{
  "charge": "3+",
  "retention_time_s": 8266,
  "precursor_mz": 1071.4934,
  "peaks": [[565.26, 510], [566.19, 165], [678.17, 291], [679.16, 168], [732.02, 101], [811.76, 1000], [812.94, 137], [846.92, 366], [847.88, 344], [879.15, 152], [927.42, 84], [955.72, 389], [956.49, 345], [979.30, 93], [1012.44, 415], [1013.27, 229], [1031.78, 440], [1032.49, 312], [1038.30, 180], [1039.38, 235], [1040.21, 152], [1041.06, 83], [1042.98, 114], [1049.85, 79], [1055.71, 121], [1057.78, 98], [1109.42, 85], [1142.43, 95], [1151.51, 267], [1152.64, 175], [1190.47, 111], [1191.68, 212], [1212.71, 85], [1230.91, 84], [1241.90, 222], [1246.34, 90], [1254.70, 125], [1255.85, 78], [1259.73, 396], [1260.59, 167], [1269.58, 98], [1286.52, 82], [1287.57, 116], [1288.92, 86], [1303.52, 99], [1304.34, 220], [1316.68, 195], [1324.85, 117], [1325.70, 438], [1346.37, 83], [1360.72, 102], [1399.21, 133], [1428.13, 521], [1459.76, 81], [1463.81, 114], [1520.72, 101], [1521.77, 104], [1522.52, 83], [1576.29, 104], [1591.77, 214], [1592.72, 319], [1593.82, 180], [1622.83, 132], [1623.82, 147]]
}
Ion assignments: 565.26 = y4, 678.17 = y5, 1038.30 = y8, 1151.51 = y9, 846.92 = y14(2+), 955.72 = y16(2+), 1012.44 = y17(2+), 1142.43 = y19(2+), 732.02 = b7, 1190.47 = b11, 1303.52 = b12, 1360.72 = b13, 1520.72 = b14, 1591.77 = b15, 1031.78 = b19(2+), 1324.85 = b24(2+), 1286.52 = b12-17, 566.19 = y4+i, 679.16 = y5+i, 1152.64 = y9+i, 1521.77 = b14+i
Top hit: TNGSPC(+57.02)DPTFILGC(+57.02)APC(+57.02)NVIC(+57.02)SIIFQDR - probable, 90%
Precursor mass error: +0.8 ppm
Explained intensity: 35%
Bonds covered: 11 of 27
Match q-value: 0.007
Observed mass: 3211.458 Da
Order not shown by the fragments: T1-D7, P8-T9, F10-I11, P16-V19, C21-I23, F25-R28

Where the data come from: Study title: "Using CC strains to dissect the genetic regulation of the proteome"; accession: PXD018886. Derived from Mus musculus. The sample: material: liver; strain: Collaborative Cross inbred strains (mixed); mixed: 10 Collaborative Cross mice of both sexes plus pooled reference channel. The protease here was trypsin. Instrument: Orbitrap Fusion Lumos; fragmentation: CID. Low-resolution MS/MS; allow 0.5 m/z on fragment masses.